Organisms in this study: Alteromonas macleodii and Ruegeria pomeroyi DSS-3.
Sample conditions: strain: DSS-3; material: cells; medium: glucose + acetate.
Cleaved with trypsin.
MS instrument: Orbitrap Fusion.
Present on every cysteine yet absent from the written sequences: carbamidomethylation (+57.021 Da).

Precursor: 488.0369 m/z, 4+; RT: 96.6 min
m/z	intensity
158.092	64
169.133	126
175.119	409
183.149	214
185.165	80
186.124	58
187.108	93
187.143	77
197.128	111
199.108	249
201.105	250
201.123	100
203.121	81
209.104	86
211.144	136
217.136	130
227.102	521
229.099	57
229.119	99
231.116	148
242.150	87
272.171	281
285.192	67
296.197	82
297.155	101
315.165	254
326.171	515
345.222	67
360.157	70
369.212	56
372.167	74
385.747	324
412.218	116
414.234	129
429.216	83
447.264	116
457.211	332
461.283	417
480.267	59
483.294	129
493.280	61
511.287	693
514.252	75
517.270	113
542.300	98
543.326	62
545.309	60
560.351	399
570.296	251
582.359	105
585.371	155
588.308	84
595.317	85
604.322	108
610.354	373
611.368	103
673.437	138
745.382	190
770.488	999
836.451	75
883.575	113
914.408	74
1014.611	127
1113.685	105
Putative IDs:
  KGEPVVPEVMIPLVSAKR, firm, 99%
Modifications: none | Elemental formula: C88H153N23O24S | Precursor error: +0.3 ppm | Bonds covered: 13 of 17 | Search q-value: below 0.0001 | Organism: Ruegeria pomeroyi | Observed mass: 1948.118 Da | Residues the ladder does not order: K1-G2, P7-E8, S15-K17
Peak assignments: 158.092: y1-NH3+, 169.133: PV-CO internal, 175.119: y1+, 183.149: IP-CO internal, 186.124: b2+, 187.108: VS internal, 197.128: PV internal, 199.108: EP-CO internal, 201.123: EV-CO internal, 203.121: VM-CO internal, 211.144: IP internal, 227.102: EP internal, 229.119: EV internal, 231.116: VM internal, 296.197: PVV internal, 297.155: b3-H2O+, 315.165: b3+, 326.171: EPV internal, 360.157: EVM internal, 385.747: y7++, 412.218: b4+, 447.264: y12+++, 457.211: PEVM internal, 461.283: y4+, 483.294: a5+, 493.280: b5-H2O+, 511.287: b5+, 543.326: y5-NH3+, 560.351: y5+, 570.296: PEVMI internal, 582.359: a6+, 610.354: b6+, 673.437: y6+, 770.488: y7+, 836.451: b8+, 883.575: y8+, 1014.611: y9+, 1113.685: y10+